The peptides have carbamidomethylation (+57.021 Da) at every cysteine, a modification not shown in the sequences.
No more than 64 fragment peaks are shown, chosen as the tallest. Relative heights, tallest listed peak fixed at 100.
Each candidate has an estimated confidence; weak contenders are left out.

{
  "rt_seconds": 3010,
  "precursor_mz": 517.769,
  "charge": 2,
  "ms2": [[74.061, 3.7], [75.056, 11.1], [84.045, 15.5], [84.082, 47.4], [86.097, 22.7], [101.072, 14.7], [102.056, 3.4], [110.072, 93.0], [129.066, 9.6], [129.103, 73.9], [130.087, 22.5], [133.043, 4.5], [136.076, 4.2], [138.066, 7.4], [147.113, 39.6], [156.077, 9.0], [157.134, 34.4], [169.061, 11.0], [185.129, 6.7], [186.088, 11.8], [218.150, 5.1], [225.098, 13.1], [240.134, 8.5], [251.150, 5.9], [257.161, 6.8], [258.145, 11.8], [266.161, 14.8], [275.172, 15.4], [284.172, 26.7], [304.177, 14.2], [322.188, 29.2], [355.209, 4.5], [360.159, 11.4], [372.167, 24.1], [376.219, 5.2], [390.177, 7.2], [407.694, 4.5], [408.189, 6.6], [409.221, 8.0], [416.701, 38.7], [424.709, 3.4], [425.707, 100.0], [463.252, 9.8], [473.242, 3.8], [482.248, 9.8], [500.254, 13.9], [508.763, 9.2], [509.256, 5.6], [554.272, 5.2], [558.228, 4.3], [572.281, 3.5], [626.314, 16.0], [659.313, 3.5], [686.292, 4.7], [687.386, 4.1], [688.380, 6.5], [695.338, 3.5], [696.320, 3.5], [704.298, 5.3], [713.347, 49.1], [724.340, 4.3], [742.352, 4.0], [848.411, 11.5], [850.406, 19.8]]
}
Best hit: ALHSYSTQK [99%]
Monoisotopic mass: 1033.5193 Da
Cleavages seen: 8 of 8
Organism: Homo sapiens
Neutral mass: 1033.523 Da
Interpreted peaks: 147.113 = y1, 275.172 = y2, 376.219 = y3, 463.252 = y4, 626.314 = y5, 713.347 = y6, 850.406 = y7, 425.707 = y7++, 482.248 = y8++, 185.129 = b2, 322.188 = b3, 409.221 = b4, 572.281 = b5, 659.313 = b6, 129.103 = y1-H2O, 130.087 = y1-NH3, 257.161 = y2-H2O, 258.145 = y2-NH3, 695.338 = y6-H2O, 696.320 = y6-NH3, 416.701 = y7-H2O++, 473.242 = y8-H2O++, 304.177 = b3-H2O, 554.272 = b5-H2O, 742.352 = b7-H2O, 157.134 = a2, 508.763 = parent-H2O++, 509.256 = parent-NH3++, 225.098 = internal HS, 251.150 = internal LH, 74.061 = imm(T), 84.045 = imm(Q-NH3), 84.082 = imm(K-NH3), 86.097 = imm(L/I), 101.072 = imm(Q), 110.072 = imm(H), 136.076 = imm(Y)

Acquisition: Material from Homo sapiens was analysed. Conditions of this sample: material: glioblastoma cell line cells. The technique used to fragment the peptides was HCD.